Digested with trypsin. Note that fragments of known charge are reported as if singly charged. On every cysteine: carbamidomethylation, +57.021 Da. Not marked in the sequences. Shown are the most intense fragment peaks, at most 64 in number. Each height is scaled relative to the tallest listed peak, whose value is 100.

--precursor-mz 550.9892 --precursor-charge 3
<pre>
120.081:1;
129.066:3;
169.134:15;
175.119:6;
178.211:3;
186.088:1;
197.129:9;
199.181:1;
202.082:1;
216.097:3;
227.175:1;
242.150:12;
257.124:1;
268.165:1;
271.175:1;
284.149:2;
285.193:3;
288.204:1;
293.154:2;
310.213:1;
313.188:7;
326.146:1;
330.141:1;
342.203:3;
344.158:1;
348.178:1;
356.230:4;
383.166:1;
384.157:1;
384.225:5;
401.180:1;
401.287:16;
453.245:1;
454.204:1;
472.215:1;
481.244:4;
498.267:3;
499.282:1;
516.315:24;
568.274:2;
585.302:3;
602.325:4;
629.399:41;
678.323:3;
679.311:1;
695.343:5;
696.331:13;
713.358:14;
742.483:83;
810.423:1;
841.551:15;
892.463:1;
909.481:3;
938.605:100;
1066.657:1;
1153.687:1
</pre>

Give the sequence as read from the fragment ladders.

The precursor is at m/z 550.9892, its charge is 3+, and its neutral mass is 1649.946 Da.

y-ion ladder, read starting at the C-terminus, from H2O plus a proton (19.018):
y1 175.119: +156.101 = R
y2 288.204: +113.085 = L/I
y3 401.287: +113.083 = L/I
y4 516.315: +115.028 = D
y5 629.399: +113.084 = L/I
y6 742.483: +113.084 = L/I
y7 841.551: +99.068 = V
y8 938.605: +97.054 = P
y9 1066.657: +128.052 = Q
y10 1153.687: +87.030 = S
From the end of the y ladder to the whole peptide (MH+): 497.27 = an unassigned stretch

From the N-terminus, the b series, with one proton (1.007) as its origin:
b? 129.066: +128.059 = a gap consistent with Q, or A + G
b? 242.150: +113.084 = L/I
b? 313.188: +71.038 = A
b? 384.225: +71.037 = A
b? 498.267: +114.042 = N
b? 585.302: +87.035 = S
b? 713.358: +128.056 = Q
b? 909.481: +196.123 = a gap consistent with P + V

That gives {128.059}LAANSQPVLLDLLR; these steps do not settle the rest. I and L are not distinguished.

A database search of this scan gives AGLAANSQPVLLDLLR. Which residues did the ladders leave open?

AG weighs 128.059, for the gap of 128.059.
Total: 1649.946 Da calculated, 1649.946 Da from the precursor.

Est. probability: 99%
Ion assignments: 175.119 (y1 +R); 288.204 (y2 +L); 401.287 (y3 +L); 516.315 (y4 +D); 629.399 (y5 +L); 742.483 (y6 +L); 841.551 (y7 +V); 938.605 (y8 +P); 1066.657 (y9 +Q); 1153.687 (y10 +S); 129.066 (b2 +AG); 242.150 (b3 +L); 313.188 (b4 +A); 384.225 (b5 +A); 498.267 (b6 +N); 585.302 (b7 +S); 713.358 (b8 +Q); 909.481 (b10 +PV); 271.175 (y2-NH3); 481.244 (b6-NH3); 568.274 (b7-NH3); 695.343 (b8-H2O); 696.331 (b8-NH3); 285.193 (a4); 356.230 (a5); 169.134 (internal PV-CO); 186.088 (internal AN); 197.129 (internal PV); 199.181 (internal LL-CO); 202.082 (internal NS); 216.097 (internal SQ); 227.175 (internal LL); 257.124 (internal AAN); 310.213 (internal PVL); 330.141 (internal NSQ); 342.203 (internal LLD); 344.158 (internal AANS); 401.180 (internal ANSQ)